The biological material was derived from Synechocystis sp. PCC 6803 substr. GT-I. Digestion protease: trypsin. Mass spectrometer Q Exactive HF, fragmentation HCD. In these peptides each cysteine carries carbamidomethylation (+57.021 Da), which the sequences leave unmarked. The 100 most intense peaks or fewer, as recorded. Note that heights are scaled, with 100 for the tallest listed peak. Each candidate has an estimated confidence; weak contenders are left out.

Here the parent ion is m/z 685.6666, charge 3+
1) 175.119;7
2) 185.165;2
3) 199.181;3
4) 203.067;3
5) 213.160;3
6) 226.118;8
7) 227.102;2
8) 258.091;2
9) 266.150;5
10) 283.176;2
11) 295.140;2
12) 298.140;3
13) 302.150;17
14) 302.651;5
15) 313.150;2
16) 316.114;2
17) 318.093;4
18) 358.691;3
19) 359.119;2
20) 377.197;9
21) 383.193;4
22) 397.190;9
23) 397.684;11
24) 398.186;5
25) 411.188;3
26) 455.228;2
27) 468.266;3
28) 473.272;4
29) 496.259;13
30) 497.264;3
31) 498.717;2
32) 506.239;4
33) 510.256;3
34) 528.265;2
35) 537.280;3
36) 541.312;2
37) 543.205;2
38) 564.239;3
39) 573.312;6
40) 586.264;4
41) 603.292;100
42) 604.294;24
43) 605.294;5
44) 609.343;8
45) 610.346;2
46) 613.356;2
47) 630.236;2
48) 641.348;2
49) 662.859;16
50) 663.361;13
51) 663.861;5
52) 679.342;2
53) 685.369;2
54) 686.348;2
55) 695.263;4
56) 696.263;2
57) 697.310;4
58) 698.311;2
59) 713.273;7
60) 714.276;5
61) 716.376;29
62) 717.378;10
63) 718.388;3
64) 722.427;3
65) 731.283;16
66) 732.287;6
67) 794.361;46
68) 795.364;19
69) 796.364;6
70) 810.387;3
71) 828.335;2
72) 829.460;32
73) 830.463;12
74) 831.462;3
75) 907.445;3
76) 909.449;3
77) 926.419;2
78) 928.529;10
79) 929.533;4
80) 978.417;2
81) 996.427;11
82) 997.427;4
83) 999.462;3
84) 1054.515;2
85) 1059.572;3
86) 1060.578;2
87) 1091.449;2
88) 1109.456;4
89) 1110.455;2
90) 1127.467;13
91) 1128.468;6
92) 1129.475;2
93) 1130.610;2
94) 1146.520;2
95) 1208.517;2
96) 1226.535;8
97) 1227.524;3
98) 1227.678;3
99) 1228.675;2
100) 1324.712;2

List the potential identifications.
SDDPQSTPPAMVLLPEAMR, probability 0.99

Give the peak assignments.
175.119	y1
377.197	y3
506.239	y4
603.292	y5
302.150	y5²⁺
716.376	y6
358.691	y6²⁺
829.460	y7
928.529	y8
1059.572	y9
1130.610	y10
1324.712	y12
662.859	y12²⁺
203.067	b2
318.093	b3
543.205	b5
630.236	b6
731.283	b7
828.335	b8
996.427	b10
1127.467	b11
1226.535	b12
586.264	y5-NH3
713.273	b7-H2O
978.417	b10-H2O
1109.456	b11-H2O
1208.517	b12-H2O
185.165	int. VL-CO
213.160	int. VL
226.118	int. PQ
227.102	int. PE
266.150	int. PPA
295.140	int. PQS-H2O
298.140	int. PEA
313.150	int. PQS
383.193	int. STPP
397.190	int. PPAM
496.259	int. PPAMV
609.343	int. PPAMVL
302.651	y5²⁺ M+1
497.264	int. PPAMV M+1
604.294	y5 M+1
605.294	y5 M+2
610.346	int. PPAMVL M+1
663.361	y12²⁺ M+1
663.861	y12²⁺ M+2
714.276	b7-H2O M+1
717.378	y6 M+1
718.388	y6 M+2
732.287	b7 M+1
830.463	y7 M+1
831.462	y7 M+2
929.533	y8 M+1
997.427	b10 M+1
1060.578	y9 M+1
1110.455	b11-H2O M+1
1128.468	b11 M+1
1129.475	b11 M+2